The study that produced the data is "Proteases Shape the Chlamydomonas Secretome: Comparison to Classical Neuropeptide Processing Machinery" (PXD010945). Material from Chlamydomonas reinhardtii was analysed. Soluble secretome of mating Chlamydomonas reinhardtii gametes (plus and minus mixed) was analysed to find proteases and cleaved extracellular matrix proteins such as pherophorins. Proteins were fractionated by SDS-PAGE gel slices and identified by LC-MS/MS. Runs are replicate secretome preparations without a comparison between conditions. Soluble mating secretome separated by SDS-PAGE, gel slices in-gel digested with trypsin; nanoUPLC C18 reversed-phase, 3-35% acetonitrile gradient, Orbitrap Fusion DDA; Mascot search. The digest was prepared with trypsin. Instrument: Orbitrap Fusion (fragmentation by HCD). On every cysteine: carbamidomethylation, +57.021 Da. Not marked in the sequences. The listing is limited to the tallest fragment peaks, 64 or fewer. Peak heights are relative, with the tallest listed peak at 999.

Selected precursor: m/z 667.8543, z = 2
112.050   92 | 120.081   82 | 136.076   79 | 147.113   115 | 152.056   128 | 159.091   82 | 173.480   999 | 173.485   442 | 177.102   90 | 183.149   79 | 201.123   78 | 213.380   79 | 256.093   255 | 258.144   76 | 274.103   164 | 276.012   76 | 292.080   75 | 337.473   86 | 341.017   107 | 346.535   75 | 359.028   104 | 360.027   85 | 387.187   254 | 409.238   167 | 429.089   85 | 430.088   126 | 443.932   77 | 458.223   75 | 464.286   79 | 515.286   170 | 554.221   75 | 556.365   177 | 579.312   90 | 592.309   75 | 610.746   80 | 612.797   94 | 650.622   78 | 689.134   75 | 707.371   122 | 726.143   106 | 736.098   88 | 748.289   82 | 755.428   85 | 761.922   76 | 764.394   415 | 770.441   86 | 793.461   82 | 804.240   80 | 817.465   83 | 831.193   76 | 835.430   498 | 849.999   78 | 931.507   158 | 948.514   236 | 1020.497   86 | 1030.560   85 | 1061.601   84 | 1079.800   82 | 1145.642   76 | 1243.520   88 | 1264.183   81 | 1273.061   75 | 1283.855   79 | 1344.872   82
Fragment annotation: immonium F at 120.081; y1 at 147.113; b3-H2O at 256.093; b3 at 274.103; b4 at 387.187; y4 at 464.286; y5 at 579.312; y7 at 707.371; y8 at 764.394; y9 at 835.430; y10 at 948.514; y11 at 1061.601
Best hit: GSELIAGGADGFLK
P(correct): 0.99
Modifications: none
Formula: C59H95N15O20
Mass error: +4.7 ppm
Intensity explained: 29%
Cleavages seen: 8 of 13
Species: Chlamydomonas reinhardtii
Neutral mass: 1333.694 Da
Residues whose order the peaks leave open: G1-E3, G8-A9, G11-L13